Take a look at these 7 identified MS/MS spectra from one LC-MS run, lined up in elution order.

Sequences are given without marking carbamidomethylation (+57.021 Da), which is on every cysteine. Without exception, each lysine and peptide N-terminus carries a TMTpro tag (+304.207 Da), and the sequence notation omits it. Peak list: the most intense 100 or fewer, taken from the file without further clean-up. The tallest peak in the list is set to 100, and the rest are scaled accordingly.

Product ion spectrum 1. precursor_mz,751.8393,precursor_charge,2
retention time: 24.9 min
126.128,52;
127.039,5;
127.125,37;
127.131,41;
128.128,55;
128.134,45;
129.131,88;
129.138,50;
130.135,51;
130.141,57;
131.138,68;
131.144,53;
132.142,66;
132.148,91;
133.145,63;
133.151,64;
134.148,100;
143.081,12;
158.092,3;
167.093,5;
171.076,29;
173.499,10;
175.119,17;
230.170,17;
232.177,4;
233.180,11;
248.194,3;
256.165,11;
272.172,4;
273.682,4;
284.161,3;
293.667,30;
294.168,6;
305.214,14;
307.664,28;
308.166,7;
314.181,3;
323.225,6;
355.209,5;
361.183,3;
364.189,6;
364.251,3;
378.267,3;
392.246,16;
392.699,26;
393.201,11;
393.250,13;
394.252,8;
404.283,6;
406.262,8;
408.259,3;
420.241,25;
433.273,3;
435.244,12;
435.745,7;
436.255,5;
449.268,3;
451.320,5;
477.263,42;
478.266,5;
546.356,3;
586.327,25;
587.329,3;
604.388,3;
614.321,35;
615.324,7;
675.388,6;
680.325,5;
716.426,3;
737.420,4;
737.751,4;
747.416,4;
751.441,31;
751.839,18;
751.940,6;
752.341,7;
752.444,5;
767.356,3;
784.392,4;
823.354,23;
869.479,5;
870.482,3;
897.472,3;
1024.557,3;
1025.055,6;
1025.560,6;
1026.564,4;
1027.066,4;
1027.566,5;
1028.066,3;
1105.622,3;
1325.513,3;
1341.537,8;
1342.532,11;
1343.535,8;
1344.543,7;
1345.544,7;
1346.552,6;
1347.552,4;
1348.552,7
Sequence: MEDSMGGCGVR
How sure: probable
Next best: none in contention
Assigned peaks:
- 126.128: reporter
- 127.125: reporter
- 127.131: reporter
- 128.128: reporter
- 128.134: reporter
- 129.131: reporter
- 129.138: reporter
- 130.135: reporter
- 130.141: reporter
- 131.138: reporter
- 131.144: reporter
- 132.142: reporter
- 132.148: reporter
- 133.145: reporter
- 133.151: reporter
- 134.148: reporter
- 158.092: y1-NH3
- 175.119: y1
- 305.214: cleaved tag
- 314.181: y3-NH3
- 408.259: a1
- 436.255: b1
- 680.325: b3
- 751.839: precursor++
- 752.341: precursor++ isotope
- 767.356: b4
- 823.354: y8

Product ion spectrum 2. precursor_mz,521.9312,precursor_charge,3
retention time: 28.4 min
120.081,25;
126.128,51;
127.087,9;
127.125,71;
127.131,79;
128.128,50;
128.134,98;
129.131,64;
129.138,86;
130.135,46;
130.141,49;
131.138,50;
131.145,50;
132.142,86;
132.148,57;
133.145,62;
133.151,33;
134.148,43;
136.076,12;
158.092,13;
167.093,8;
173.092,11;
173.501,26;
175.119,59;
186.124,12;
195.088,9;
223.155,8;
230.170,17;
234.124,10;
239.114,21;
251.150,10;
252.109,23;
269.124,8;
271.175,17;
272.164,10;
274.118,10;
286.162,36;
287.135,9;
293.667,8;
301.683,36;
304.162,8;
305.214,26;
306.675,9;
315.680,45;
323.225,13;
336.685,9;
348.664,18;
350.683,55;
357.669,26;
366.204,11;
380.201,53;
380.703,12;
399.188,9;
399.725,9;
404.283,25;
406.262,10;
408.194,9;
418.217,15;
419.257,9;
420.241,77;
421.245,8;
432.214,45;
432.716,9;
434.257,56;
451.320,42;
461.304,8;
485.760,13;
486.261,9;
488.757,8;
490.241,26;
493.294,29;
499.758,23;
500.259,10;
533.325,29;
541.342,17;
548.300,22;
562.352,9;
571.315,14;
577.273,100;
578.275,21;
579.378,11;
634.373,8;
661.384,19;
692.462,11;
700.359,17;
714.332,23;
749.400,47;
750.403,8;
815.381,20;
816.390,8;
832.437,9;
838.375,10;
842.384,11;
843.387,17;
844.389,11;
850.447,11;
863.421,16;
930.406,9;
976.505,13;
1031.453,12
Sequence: DITDTHSWER
How sure: confident
Next best: none in contention
Assigned peaks:
- 126.128: reporter
- 127.125: reporter
- 127.131: reporter
- 128.128: reporter
- 128.134: reporter
- 129.131: reporter
- 129.138: reporter
- 130.135: reporter
- 130.141: reporter
- 131.138: reporter
- 131.145: reporter
- 132.142: reporter
- 132.148: reporter
- 133.145: reporter
- 133.151: reporter
- 134.148: reporter
- 158.092: y1-NH3
- 175.119: y1
- 287.135: y2-NH3
- 304.162: y2
- 305.214: cleaved tag
- 348.664: y5-H2O++
- 357.669: y5++
- 399.188: y6-H2O++
- 408.194: y6++
- 420.241: b1
- 421.245: b1 isotope
- 490.241: y3
- 533.325: b2
- 577.273: y4
- 578.275: y4 isotope
- 634.373: b3
- 714.332: y5
- 749.400: b4
- 750.403: b4 isotope
- 815.381: y6
- 816.390: y6 isotope
- 832.437: b5-H2O
- 850.447: b5
- 930.406: y7
- 1031.453: y8

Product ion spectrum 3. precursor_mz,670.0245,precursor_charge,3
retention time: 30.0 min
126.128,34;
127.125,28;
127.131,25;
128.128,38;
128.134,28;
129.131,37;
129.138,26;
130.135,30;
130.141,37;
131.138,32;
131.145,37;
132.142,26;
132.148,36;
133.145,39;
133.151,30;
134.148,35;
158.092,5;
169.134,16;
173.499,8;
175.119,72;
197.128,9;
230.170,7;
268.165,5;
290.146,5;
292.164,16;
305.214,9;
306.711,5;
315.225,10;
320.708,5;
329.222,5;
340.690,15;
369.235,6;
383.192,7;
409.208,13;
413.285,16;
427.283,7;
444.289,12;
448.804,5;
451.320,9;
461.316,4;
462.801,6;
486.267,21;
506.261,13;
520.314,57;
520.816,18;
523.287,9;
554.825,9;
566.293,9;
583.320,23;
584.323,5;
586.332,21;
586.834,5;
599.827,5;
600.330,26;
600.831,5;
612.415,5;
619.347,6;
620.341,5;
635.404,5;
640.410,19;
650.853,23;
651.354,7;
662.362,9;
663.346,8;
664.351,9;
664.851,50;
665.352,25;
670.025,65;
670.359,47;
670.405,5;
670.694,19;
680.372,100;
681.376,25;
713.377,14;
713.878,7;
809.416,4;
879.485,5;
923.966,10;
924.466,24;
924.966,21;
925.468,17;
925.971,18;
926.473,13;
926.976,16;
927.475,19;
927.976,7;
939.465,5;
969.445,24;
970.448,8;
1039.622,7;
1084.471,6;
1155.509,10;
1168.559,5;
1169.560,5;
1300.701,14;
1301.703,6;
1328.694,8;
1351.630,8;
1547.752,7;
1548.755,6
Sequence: RPVPVADCEPPPVDR
How sure: confident
Next best: none in contention
Assigned peaks:
- 126.128: reporter
- 127.125: reporter
- 127.131: reporter
- 128.128: reporter
- 128.134: reporter
- 129.131: reporter
- 129.138: reporter
- 130.135: reporter
- 130.141: reporter
- 131.138: reporter
- 131.145: reporter
- 132.142: reporter
- 132.148: reporter
- 133.145: reporter
- 133.151: reporter
- 134.148: reporter
- 158.092: y1-NH3
- 169.134: int PV-CO
- 175.119: y1
- 197.128: int PV
- 268.165: int PVA
- 290.146: y2
- 292.164: y5++
- 305.214: cleaved tag
- 320.708: b3-NH3++
- 329.222: b3++
- 340.690: y6++
- 369.235: b4-NH3++
- 383.192: int PVAD
- 409.208: int PPVD
- 427.283: b5++
- 461.316: b1
- 462.801: b6++
- 486.267: y4
- 506.261: int PPPVD
- 520.314: b7++
- 520.816: b7++ isotope
- 566.293: y5-NH3
- 583.320: y5
- 584.323: y5 isotope
- 600.330: b8++
- 600.831: b8++ isotope
- 640.410: b3-NH3
- 662.362: y6-H2O
- 663.346: y6-NH3
- 664.351: precursor-NH3+++
- 664.851: b9++
- 665.352: b9++ isotope
- 670.025: precursor+++
- 670.359: precursor+++ isotope
- 670.694: precursor+++ 2nd isotope
- 680.372: y6
- 681.376: y6 isotope
- 713.377: b10++
- 713.878: b10++ isotope
- 809.416: y7
- 969.445: y8
- 970.448: y8 isotope
- 1039.622: b7
- 1084.471: y9
- 1155.509: y10
- 1300.701: a9
- 1301.703: a9 isotope
- 1328.694: b9
- 1351.630: y12
- 1547.752: y14
- 1548.755: y14 isotope

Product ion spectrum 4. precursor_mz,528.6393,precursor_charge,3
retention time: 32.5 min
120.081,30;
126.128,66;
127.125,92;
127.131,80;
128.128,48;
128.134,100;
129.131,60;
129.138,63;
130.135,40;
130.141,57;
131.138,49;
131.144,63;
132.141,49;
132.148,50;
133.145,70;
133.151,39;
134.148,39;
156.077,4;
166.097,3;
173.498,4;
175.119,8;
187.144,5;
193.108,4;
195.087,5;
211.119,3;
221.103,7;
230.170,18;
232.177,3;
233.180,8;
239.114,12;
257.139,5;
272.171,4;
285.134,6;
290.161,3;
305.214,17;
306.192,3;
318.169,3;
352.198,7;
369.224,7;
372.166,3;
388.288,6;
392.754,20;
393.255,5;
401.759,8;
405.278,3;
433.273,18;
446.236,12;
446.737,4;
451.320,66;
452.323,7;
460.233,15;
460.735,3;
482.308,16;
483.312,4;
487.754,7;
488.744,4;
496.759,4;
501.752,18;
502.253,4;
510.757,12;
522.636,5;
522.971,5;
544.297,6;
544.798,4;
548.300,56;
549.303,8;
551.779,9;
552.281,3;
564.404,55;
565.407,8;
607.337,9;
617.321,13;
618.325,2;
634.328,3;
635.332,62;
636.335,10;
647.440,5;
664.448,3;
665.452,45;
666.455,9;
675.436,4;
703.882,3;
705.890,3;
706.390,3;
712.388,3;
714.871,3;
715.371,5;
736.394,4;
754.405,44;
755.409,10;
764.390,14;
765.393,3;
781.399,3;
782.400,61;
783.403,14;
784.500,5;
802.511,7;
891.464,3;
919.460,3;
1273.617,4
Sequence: QDSFHTLK
How sure: confident
Next best: none in contention
Assigned peaks:
- 120.081: imm F
- 126.128: reporter
- 127.125: reporter
- 127.131: reporter
- 128.128: reporter
- 128.134: reporter
- 129.131: reporter
- 129.138: reporter
- 130.135: reporter
- 130.141: reporter
- 131.138: reporter
- 131.144: reporter
- 132.141: reporter
- 132.148: reporter
- 133.145: reporter
- 133.151: reporter
- 134.148: reporter
- 211.119: int HT-CO
- 221.103: int HT-H2O
- 239.114: int HT
- 257.139: int FH-CO
- 285.134: int FH
- 305.214: cleaved tag
- 352.198: int HTL
- 372.166: int SFH
- 392.754: y4-H2O++
- 393.255: y4-H2O++ isotope
- 401.759: y4++
- 405.278: a1
- 433.273: b1
- 451.320: y1
- 452.323: y1 isotope
- 460.233: b5++
- 460.735: b5++ isotope
- 501.752: b6-H2O++
- 502.253: b6-H2O++ isotope
- 510.757: b6++
- 522.636: precursor-H2O+++
- 522.971: precursor-H2O+++ isotope
- 548.300: b2
- 549.303: b2 isotope
- 564.404: y2
- 565.407: y2 isotope
- 607.337: a3
- 617.321: b3-H2O
- 618.325: b3-H2O isotope
- 635.332: b3
- 636.335: b3 isotope
- 647.440: y3-H2O
- 665.452: y3
- 666.455: y3 isotope
- 754.405: a4
- 755.409: a4 isotope
- 764.390: b4-H2O
- 765.393: b4-H2O isotope
- 782.400: b4
- 783.403: b4 isotope
- 784.500: y4-H2O
- 802.511: y4
- 891.464: a5
- 919.460: b5

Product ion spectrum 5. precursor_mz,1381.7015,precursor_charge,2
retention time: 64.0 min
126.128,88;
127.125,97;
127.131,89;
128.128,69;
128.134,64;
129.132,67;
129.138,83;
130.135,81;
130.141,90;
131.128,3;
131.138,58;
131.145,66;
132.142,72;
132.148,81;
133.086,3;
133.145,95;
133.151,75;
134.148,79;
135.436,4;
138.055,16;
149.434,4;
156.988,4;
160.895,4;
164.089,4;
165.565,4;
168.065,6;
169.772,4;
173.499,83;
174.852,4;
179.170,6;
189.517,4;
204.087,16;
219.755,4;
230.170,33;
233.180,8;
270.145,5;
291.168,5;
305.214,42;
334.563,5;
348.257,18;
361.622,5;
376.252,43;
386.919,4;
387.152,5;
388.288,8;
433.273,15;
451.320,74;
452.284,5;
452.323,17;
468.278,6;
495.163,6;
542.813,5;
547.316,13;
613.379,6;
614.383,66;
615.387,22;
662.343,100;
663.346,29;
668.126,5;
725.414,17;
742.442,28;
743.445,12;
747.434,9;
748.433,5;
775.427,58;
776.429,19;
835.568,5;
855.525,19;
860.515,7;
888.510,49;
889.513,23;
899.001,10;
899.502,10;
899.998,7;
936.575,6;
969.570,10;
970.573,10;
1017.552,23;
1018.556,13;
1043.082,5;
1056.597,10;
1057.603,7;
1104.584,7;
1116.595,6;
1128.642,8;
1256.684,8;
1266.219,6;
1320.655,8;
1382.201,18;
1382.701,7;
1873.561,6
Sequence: AGNDLIESSEGEEASNLQYK
How sure: confident
Next best: none in contention
Assigned peaks:
- 126.128: reporter
- 127.125: reporter
- 127.131: reporter
- 128.128: reporter
- 128.134: reporter
- 129.132: reporter
- 129.138: reporter
- 130.135: reporter
- 130.141: reporter
- 131.138: reporter
- 131.145: reporter
- 132.142: reporter
- 132.148: reporter
- 133.145: reporter
- 133.151: reporter
- 134.148: reporter
- 305.214: cleaved tag
- 348.257: a1
- 376.252: b1
- 387.152: int GEEA
- 433.273: b2
- 451.320: y1
- 452.323: y1 isotope
- 547.316: b3
- 614.383: y2
- 615.387: y2 isotope
- 662.343: b4
- 663.346: b4 isotope
- 725.414: y3-NH3
- 742.442: y3
- 743.445: y3 isotope
- 747.434: a5
- 748.433: a5 isotope
- 775.427: b5
- 776.429: b5 isotope
- 855.525: y4
- 860.515: a6
- 888.510: b6
- 889.513: b6 isotope
- 969.570: y5
- 970.573: y5 isotope
- 1017.552: b7
- 1018.556: b7 isotope
- 1056.597: y6
- 1057.603: y6 isotope
- 1104.584: b8
- 1256.684: y8
- 1320.655: b10

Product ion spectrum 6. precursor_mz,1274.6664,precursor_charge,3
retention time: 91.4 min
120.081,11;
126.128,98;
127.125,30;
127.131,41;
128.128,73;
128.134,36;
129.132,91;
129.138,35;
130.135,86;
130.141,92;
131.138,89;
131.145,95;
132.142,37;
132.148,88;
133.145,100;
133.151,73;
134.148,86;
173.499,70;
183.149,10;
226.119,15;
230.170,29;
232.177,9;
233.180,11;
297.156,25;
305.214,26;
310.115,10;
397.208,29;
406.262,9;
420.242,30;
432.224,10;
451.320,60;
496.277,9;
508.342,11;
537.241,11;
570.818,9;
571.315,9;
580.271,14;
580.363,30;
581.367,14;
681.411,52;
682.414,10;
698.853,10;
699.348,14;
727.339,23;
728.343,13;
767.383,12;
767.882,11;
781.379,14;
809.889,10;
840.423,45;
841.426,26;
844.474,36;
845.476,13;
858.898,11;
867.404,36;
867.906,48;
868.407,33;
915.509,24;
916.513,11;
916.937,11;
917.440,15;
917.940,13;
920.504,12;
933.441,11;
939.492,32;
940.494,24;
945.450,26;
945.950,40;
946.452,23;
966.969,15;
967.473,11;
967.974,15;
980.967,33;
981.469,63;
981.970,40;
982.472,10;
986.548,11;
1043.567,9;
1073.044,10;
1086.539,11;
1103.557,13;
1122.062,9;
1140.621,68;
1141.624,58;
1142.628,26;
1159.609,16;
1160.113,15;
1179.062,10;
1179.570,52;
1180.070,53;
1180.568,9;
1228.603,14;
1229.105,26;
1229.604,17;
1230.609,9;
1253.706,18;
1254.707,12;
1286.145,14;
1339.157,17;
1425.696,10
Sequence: DCFIVYQGHHGDVGAPIADVILPGAAYTEK
How sure: confident
Next best: none in contention
Assigned peaks:
- 120.081: imm F
- 126.128: reporter
- 127.125: reporter
- 127.131: reporter
- 128.128: reporter
- 128.134: reporter
- 129.132: reporter
- 129.138: reporter
- 130.135: reporter
- 130.141: reporter
- 131.138: reporter
- 131.145: reporter
- 132.142: reporter
- 132.148: reporter
- 133.145: reporter
- 133.151: reporter
- 134.148: reporter
- 226.119: int GAP
- 297.156: int PGAA
- 305.214: cleaved tag
- 310.115: int HGD
- 397.208: int PIAD
- 420.242: b1
- 451.320: y1
- 496.277: int PIADV
- 570.818: y8++
- 571.315: y8++ isotope
- 580.271: b2
- 580.363: y2
- 581.367: y2 isotope
- 681.411: y3
- 682.414: y3 isotope
- 699.348: a3
- 727.339: b3
- 728.343: b3 isotope
- 781.379: b10++
- 809.889: b11++
- 840.423: b4
- 841.426: b4 isotope
- 844.474: y4
- 845.476: y4 isotope
- 858.898: b12-NH3++
- 867.404: b12++
- 867.906: b12++ isotope
- 868.407: b12++ 2nd isotope
- 915.509: y5
- 916.513: y5 isotope
- 916.937: b13++
- 917.440: b13++ isotope
- 917.940: b13++ 2nd isotope
- 939.492: b5
- 940.494: b5 isotope
- 945.450: b14++
- 945.950: b14++ isotope
- 946.452: b14++ 2nd isotope
- 980.967: b15++
- 981.469: b15++ isotope
- 981.970: b15++ 2nd isotope
- 982.472: b15++ 3rd isotope
- 986.548: y6
- 1043.567: y7
- 1140.621: y8
- 1141.624: y8 isotope
- 1142.628: y8 2nd isotope
- 1179.062: b19++
- 1228.603: b20++
- 1229.105: b20++ isotope
- 1229.604: b20++ 2nd isotope
- 1253.706: y9
- 1254.707: y9 isotope

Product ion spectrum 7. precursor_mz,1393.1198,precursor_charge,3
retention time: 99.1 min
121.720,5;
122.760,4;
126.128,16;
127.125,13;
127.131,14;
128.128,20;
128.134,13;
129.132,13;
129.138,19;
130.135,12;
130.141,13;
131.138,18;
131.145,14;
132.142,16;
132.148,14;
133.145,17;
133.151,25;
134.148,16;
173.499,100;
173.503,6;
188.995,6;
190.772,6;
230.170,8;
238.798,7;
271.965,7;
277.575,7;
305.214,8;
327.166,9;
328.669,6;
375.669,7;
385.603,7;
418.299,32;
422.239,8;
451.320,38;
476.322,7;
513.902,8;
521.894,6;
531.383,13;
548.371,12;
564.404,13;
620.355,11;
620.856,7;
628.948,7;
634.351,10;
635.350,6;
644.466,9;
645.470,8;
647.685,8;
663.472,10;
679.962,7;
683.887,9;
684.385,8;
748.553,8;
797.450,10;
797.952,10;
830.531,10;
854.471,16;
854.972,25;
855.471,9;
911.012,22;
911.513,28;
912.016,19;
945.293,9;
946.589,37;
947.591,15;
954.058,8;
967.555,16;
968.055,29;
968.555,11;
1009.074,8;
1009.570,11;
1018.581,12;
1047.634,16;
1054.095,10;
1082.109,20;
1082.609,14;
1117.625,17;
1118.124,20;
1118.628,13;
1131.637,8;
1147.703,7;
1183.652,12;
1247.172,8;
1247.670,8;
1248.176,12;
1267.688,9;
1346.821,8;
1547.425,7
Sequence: LLLADENGHVGGINLLTAGAMAGVPAASLVTPADVIK
How sure: confident
Next best: none in contention
Assigned peaks:
- 126.128: reporter
- 127.125: reporter
- 127.131: reporter
- 128.128: reporter
- 128.134: reporter
- 129.132: reporter
- 129.138: reporter
- 130.135: reporter
- 130.141: reporter
- 131.138: reporter
- 131.145: reporter
- 132.142: reporter
- 132.148: reporter
- 133.145: reporter
- 133.151: reporter
- 134.148: reporter
- 305.214: cleaved tag
- 327.166: int PAAS
- 418.299: b1
- 451.320: y1
- 531.383: b2
- 564.404: y2
- 634.351: b9++
- 644.466: b3
- 663.472: y3
- 683.887: b10++
- 684.385: b10++ isotope
- 797.450: b13++
- 797.952: b13++ isotope
- 830.531: b5
- 854.471: b14++
- 854.972: b14++ isotope
- 855.471: b14++ 2nd isotope
- 911.012: b15++
- 911.513: b15++ isotope
- 912.016: b15++ 2nd isotope
- 946.589: y6
- 947.591: y6 isotope
- 967.555: b16++
- 968.055: b16++ isotope
- 968.555: b16++ 2nd isotope
- 1009.074: b17-H2O++
- 1009.570: b17-H2O++ isotope
- 1047.634: y7
- 1082.109: b19++
- 1082.609: b19++ isotope
- 1117.625: b20++
- 1118.124: b20++ isotope
- 1118.628: b20++ 2nd isotope
- 1247.172: b23++
- 1247.670: b23++ isotope
- 1248.176: b23++ 2nd isotope
- 1267.688: b9
- 1346.821: y10

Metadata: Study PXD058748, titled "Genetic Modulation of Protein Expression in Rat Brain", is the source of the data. The sample was prepared from Rattus norvegicus. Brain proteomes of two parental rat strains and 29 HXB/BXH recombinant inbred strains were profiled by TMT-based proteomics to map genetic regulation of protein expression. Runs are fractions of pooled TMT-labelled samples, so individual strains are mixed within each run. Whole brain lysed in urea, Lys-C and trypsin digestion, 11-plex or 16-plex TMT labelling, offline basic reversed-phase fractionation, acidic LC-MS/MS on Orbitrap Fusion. Experimental condition: material: whole brain. Protease: trypsin. Mass spectrometer Orbitrap Fusion, fragmentation HCD.